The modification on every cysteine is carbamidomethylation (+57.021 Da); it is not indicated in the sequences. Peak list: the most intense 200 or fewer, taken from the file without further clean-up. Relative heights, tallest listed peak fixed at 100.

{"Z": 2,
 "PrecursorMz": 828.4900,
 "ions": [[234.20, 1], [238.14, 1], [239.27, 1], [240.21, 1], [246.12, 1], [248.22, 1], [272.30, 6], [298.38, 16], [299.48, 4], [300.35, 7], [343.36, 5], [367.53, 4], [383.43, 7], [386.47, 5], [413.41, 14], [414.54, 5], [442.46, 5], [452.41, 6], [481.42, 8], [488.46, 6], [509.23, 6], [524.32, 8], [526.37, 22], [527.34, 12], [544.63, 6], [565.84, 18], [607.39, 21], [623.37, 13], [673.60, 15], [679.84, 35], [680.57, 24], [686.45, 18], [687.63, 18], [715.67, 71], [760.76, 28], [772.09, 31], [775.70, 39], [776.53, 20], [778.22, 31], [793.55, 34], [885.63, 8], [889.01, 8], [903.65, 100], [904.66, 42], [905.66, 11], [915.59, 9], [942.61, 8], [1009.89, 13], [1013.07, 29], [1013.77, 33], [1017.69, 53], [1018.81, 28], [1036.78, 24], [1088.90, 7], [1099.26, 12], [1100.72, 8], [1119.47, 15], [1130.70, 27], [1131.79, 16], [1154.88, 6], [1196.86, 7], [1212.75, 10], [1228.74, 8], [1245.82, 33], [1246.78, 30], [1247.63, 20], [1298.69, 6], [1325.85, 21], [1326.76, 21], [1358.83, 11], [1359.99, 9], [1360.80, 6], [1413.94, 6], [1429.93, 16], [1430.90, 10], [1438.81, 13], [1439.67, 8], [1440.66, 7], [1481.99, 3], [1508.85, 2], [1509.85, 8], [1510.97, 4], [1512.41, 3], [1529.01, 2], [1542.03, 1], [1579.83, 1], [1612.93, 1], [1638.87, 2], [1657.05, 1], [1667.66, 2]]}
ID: IIAIDINPAKFEIAK, 99%
Elemental formula: C78H130N18O21; Mass error: -0.2 ppm; Backbone bonds with an ion: 12 of 14; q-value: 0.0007; Order taken from the database: P8-K10
Fragment annotation: {"607.39": "y5", "903.65": "y8", "452.41": "y8 2+", "1017.69": "y9", "1130.70": "y10", "565.84": "y10 2+", "1245.82": "y11", "623.37": "y11 2+", "1358.83": "y12", "679.84": "y12 2+", "1429.93": "y13", "715.67": "y13 2+", "772.09": "y14 2+", "298.38": "b3", "526.37": "b5", "1196.86": "b11", "1325.85": "b12", "1438.81": "b13", "1509.85": "b14", "442.46": "y4-H2O", "885.63": "y8-H2O", "1228.74": "y11-NH3", "383.43": "a4", "1481.99": "a14", "904.66": "y8 iso1", "1018.81": "y9 iso1", "1131.79": "y10 iso1", "1246.78": "y11 iso1", "1326.76": "b12 iso1", "1359.99": "y12 iso1", "1430.90": "y13 iso1", "1439.67": "b13 iso1", "1510.97": "b14 iso1"}

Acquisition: The proteins had been digested by trypsin. The measurements were made on LTQ Orbitrap Velos. Fragment masses are of low resolution, good to about 0.5 m/z.